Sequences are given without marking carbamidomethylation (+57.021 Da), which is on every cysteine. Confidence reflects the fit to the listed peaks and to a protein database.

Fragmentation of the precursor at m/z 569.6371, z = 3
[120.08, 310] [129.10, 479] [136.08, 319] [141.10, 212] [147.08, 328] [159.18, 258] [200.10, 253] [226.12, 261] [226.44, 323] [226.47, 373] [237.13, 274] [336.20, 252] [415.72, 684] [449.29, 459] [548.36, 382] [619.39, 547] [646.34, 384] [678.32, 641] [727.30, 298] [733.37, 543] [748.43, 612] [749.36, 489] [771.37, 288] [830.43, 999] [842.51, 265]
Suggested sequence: HVVIVAEEPSAAEDLK
ID confidence: 99%
Monoisotopic mass: 1705.8887 Da; Mass error: +0.5 ppm; Bonds covered: 9 of 15; Measured neutral mass: 1705.889 Da; Order not fixed by the main ion series: H1-V2, A11-K16
Assignments: y8 (830.43), y8²⁺ (415.72), b7 (748.43), b6 (619.39), y7 (733.37), y1-H2O (129.10), b4 (449.29), y6 (646.34), b5 (548.36), b2 (237.13), b3 (336.20)

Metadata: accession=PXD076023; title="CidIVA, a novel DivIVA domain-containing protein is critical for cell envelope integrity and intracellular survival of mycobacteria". Conditions of this sample: organism: Mycobacterium smegmatis; material: cell lysate immunoprecipitate; treatment: anti-FLAG pull-down; time: 12 h growth. Proteins were subjected to digestion with trypsin. For these measurements the instrument was orbitrap and fragmentation was done by HCD.